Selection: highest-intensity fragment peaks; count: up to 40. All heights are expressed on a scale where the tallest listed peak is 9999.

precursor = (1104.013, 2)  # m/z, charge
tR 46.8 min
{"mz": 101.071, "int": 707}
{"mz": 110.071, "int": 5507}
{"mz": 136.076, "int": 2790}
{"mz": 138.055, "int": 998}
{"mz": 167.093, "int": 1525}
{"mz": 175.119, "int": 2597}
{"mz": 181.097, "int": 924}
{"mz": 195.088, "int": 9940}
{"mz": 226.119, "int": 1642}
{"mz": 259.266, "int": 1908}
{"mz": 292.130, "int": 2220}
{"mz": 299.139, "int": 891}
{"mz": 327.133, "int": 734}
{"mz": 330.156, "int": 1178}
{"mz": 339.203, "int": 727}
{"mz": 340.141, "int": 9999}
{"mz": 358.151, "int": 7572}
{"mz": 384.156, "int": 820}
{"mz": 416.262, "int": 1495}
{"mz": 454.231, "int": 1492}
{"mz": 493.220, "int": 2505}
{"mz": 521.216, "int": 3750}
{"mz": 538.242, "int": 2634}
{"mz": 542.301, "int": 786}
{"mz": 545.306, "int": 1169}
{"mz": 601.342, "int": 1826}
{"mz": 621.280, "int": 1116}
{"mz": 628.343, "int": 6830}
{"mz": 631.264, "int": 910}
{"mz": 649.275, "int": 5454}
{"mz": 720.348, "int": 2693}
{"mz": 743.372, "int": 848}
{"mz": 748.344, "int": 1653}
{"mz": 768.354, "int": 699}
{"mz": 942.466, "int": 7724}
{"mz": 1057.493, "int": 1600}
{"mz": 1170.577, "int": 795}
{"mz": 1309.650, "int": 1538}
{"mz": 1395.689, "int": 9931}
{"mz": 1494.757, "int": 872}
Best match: HGYYQVPQLDAQDM(ox)EQLR, 90%
Mods: oxidation on M14
Chemical formula: C95H143N27O32S
Calculated monoisotopic mass: 2206.0113 Da
Matched intensity: 90%
Bond coverage: 8 of 17
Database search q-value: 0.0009
Taxon: Bacillus subtilis
Neutral mass: 2206.011 Da
Interpreted peaks:
{"mz": 101.071, "int": 707} [Imm-Q]
{"mz": 110.071, "int": 5507} [Imm-H]
{"mz": 136.076, "int": 2790} [Imm-Y]
{"mz": 138.055, "int": 998} [?]
{"mz": 167.093, "int": 1525} [a2]
{"mz": 175.119, "int": 2597} [y1]
{"mz": 181.097, "int": 924} [?]
{"mz": 195.088, "int": 9940} [b2]
{"mz": 226.119, "int": 1642} [int(PQ)]
{"mz": 259.266, "int": 1908} [?]
{"mz": 292.130, "int": 2220} [int(YQ)]
{"mz": 299.139, "int": 891} [int(YY-CO)]
{"mz": 327.133, "int": 734} [int(YY)]
{"mz": 330.156, "int": 1178} [a3]
{"mz": 339.203, "int": 727} [int(PQL)]
{"mz": 340.141, "int": 9999} [b3-H2O]
{"mz": 358.151, "int": 7572} [b3]
{"mz": 384.156, "int": 820} [int(GYY)]
{"mz": 416.262, "int": 1495} [y3]
{"mz": 454.231, "int": 1492} [int(PQLD)]
{"mz": 493.220, "int": 2505} [a4]
{"mz": 521.216, "int": 3750} [b4]
{"mz": 538.242, "int": 2634} [?]
{"mz": 542.301, "int": 786} [?]
{"mz": 545.306, "int": 1169} [y4]
{"mz": 601.342, "int": 1826} [?]
{"mz": 621.280, "int": 1116} [a5]
{"mz": 628.343, "int": 6830} [y5-CH4SO]
{"mz": 631.264, "int": 910} [b5-H2O]
{"mz": 649.275, "int": 5454} [b5]
{"mz": 720.348, "int": 2693} [a6]
{"mz": 743.372, "int": 848} [y6-CH4SO]
{"mz": 748.344, "int": 1653} [b6]
{"mz": 768.354, "int": 699} [?]
{"mz": 942.466, "int": 7724} [y8-CH4SO]
{"mz": 1057.493, "int": 1600} [y9-CH4SO]
{"mz": 1170.577, "int": 795} [y10-CH4SO]
{"mz": 1309.650, "int": 1538} [?]
{"mz": 1395.689, "int": 9931} [y12-CH4SO]
{"mz": 1494.757, "int": 872} [y13-CH4SO]

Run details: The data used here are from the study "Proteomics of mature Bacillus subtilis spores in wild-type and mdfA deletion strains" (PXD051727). The sample was taken from Bacillus subtilis PY79. Sample conditions: strain: PY79; material: mature spores; extract: high pH reversed-phase peptide fraction; fraction: 1. enzyme=trypsin. Mass spectrometer used: Orbitrap Fusion.